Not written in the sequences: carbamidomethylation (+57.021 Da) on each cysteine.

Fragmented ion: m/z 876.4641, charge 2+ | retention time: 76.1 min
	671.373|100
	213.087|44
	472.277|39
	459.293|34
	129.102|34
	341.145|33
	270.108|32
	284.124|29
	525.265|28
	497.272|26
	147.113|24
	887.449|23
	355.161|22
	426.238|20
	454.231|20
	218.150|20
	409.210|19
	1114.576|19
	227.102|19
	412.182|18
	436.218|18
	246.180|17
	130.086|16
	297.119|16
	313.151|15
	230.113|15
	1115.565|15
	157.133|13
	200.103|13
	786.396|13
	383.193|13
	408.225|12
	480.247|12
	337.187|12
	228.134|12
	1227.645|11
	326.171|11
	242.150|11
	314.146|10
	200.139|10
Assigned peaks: 147.113 is y1, 218.150 is y2, 459.293 is y5, 671.373 is y7, 786.396 is y8, 887.449 is y9, 1114.576 is y11, 383.193 is b4, 454.231 is b5, 525.265 is b6, 129.102 is y1-H2O, 130.086 is y1-NH3, 200.139 is y2-H2O, 436.218 is b5-H2O, 426.238 is a5, 497.272 is a6, 242.150 is int. GAL, 270.108 is int. GPD, 284.124 is int. PDA, 341.145 is int. GPDA, 355.161 is int. PDAA
Rank 1: LGPDAAINLTDPDGALAK
Estimated probability: 0.99
Modified residues: none
Elemental formula: C76H126N20O27
Bonds covered: 10 of 17
Source protein: Dynactin subunit 2 (DCTN2, Q13561)
Taxon: Homo sapiens
Measured neutral mass: 1750.914 Da
Order taken from the database: L1-D4, N8-L9, P12-D13, G14-L16

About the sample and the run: Taxon: Homo sapiens. Recorded for this sample: material: primary macrophages; treatment: uninfected; time: 6 h; extract: phosphopeptide enrichment (iron affinity); method: Q Exactive positive DDA top10 HCD, 110 min gradient. The technique used to fragment the peptides was HCD.